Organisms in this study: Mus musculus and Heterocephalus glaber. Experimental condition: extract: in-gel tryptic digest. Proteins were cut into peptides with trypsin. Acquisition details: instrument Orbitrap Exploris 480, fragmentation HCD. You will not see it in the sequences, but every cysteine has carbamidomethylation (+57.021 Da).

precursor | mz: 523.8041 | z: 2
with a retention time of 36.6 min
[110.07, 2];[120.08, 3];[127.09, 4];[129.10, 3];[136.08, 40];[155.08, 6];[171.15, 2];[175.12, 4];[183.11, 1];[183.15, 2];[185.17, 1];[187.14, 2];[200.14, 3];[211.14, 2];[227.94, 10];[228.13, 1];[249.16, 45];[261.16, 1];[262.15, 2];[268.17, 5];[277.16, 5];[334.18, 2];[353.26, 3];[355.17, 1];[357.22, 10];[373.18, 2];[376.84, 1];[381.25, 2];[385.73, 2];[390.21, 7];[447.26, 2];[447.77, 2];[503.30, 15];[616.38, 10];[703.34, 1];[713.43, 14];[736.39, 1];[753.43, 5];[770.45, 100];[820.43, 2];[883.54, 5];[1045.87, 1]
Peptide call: YIGPLIQSR 99%
Modifications: none
Molecular formula: C48H79N13O13
Precursor mass error: +1.5 ppm
Share of listed intensity explained: 87%
Backbone bonds with an ion: 8 of 8
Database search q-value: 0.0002
Protein: Acyl-coenzyme A oxidase (Acox2, A0AAX6Q463)
Location: 697-705
Observed mass: 1045.594 Da
Assigned peaks:
m/z 770.45: y7
m/z 249.16: a2
m/z 136.08: immonium Y
m/z 503.30: y4
m/z 713.43: y6
m/z 616.38: y5
m/z 357.22: y6²⁺
m/z 390.21: y3
m/z 155.08: internal GP
m/z 277.16: b2
m/z 753.43: y7-NH3
m/z 883.54: y8
m/z 268.17: internal IGP
m/z 127.09: internal GP-CO
m/z 175.12: y1
m/z 385.73: y7²⁺
m/z 183.15: internal PL-CO
m/z 211.14: internal PL
m/z 334.18: b3
m/z 373.18: y3-NH3
m/z 262.15: y2
m/z 381.25: internal IGPL